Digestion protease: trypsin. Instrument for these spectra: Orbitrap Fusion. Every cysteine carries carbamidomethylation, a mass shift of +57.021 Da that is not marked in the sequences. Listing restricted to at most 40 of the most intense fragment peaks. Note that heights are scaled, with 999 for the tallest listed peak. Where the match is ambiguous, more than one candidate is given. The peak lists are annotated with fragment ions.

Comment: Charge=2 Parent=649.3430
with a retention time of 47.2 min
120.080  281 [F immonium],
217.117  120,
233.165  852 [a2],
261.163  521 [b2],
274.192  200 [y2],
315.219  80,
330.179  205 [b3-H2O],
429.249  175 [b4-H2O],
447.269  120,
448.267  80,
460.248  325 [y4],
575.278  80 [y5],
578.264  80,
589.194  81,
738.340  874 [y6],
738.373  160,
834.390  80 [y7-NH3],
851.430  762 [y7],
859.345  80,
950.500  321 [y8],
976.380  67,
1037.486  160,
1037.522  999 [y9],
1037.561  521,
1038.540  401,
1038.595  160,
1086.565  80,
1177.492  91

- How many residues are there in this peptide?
  Residues: 11.

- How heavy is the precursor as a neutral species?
  1296.671 Da, the result of (m/z minus 1.00728) times 2.

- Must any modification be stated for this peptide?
  No, none to report.

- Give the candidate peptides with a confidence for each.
  - FISVIYDGEVR (confidence 0.99)

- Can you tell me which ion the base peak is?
  m/z 1037.522 is labelled y9, which refers to the last 9 residues (SVIYDGEVR), charge 1+.